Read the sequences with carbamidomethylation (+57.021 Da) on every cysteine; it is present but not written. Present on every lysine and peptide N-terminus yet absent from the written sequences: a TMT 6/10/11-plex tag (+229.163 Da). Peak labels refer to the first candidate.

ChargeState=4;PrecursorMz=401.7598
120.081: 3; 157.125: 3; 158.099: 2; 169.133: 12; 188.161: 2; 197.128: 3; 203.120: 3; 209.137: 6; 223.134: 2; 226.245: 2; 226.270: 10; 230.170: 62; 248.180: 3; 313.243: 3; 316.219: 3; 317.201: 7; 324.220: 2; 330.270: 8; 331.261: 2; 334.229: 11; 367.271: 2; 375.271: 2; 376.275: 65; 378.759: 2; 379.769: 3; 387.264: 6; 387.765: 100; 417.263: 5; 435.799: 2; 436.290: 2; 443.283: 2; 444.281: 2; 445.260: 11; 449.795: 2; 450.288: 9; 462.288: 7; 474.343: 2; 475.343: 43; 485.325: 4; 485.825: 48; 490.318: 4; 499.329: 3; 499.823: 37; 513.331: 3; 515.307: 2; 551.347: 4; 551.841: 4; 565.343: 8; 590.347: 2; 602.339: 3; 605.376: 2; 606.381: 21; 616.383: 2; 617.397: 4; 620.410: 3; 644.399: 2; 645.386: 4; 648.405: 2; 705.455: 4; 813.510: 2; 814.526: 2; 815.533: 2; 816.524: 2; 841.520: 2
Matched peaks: 376.275 y_1 +K, 475.343 y_2 +V, 606.381 y_3 +M, 705.455 y_4 +V, 317.201 b_1 +S, 445.260 b_2 +Q, 450.288 b_4++ +KP, 499.823 b_5++ +V, 565.343 b_6++ +M, 417.263 a_2, 230.170 whole tag
First choice: SQKPVMVK
Estimated confidence: 99%
Modifications: only the fixed ones | Molecular formula: C64[13C]12H133N14[15N]3O17S | Monoisotopic mass: 1603.0100 Da | Precursor error: +0.1 ppm | Intensity explained: 46% | From protein: Large ribosomal subunit protein eL28 (RPL28, P46779) | Residues: 120-127 | Species: Homo sapiens | Measured neutral mass: 1603.010 Da

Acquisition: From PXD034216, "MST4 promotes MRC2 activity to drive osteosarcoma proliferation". Material from Homo sapiens was analysed. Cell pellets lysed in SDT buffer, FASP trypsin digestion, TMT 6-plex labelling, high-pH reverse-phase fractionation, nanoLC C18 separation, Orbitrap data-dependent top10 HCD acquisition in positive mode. Sample conditions: strain: SaOS-2; material: osteosarcoma cells; tmt mix: MST4 overexpression and empty vector control, three replicates each. Proteolysis was carried out with trypsin. Instrument: Orbitrap Fusion; fragmentation: HCD.